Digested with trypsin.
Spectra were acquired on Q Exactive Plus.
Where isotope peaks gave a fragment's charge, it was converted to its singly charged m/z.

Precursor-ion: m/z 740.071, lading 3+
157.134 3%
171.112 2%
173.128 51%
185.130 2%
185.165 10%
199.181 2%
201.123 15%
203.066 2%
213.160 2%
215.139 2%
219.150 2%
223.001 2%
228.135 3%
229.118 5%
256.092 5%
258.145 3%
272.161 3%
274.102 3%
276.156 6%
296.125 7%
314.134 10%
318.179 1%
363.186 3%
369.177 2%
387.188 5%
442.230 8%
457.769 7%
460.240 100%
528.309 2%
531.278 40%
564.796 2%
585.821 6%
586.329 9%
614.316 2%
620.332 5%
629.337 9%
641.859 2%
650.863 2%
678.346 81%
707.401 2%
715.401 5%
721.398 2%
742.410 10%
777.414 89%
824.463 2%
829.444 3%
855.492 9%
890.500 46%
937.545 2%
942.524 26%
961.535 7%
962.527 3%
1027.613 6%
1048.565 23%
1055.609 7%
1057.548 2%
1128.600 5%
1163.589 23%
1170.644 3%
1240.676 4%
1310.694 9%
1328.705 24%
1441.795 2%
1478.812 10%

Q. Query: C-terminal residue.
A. K, that is, lysine.

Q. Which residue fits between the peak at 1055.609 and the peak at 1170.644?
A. They sit 115.035 apart, and that matches aspartate (D) (residue mass 115.027).

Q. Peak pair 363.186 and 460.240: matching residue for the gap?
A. A gap of 97.054 fits proline (P), residue mass 97.053.

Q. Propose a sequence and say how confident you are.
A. SLKKEEGGLLDSAIVFAPSEK
Probability correct: 0.99

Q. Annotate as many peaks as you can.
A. 157.13 [int. AI-CO] | 171.11 [int. GL] | 173.13 [a2] | 185.13 [int. AI] | 185.17 [int. IV-CO] | 201.12 [b2] | 203.07 [int. DS] | 213.16 [int. IV] | 228.14 [int. GGL] | 229.12 [int. LD] | 256.09 [int. DSA-H2O] | 258.15 [y2-H2O] | 272.16 [int. SAI] | 274.10 [int. DSA] | 276.16 [y2] | 296.13 [int. PSE-H2O] | 314.13 [int. PSE] | 318.18 [int. VFA] | 363.19 [y3] | 369.18 [int. KEE-H2O] | 387.19 [int. KEE] | 442.23 [y4-H2O] | 460.24 [y4] | 528.31 [b10++] | 531.28 [y5] | 585.82 [b11++] | 620.33 [b12-H2O++] | 629.34 [b12++] | 678.35 [y6] | 715.40 [b6] | 721.40 [b14++] | 777.41 [y7] | 829.44 [b8] | 890.50 [y8] | 942.52 [b9] | 961.54 [y9] | 1027.61 [a10] | 1048.57 [y10] | 1055.61 [b10] | 1163.59 [y11] | 1170.64 [b11] | 1310.69 [b13-H2O] | 1328.71 [b13] | 1441.80 [b14]

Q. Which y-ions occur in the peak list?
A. y2, y3, y4, y5, y6, y7, y8, y9, y10 and y11.

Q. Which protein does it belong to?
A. NAD-dependent alcohol dehydrogenase (adh5, A0A060HK18), residues 252 to 272.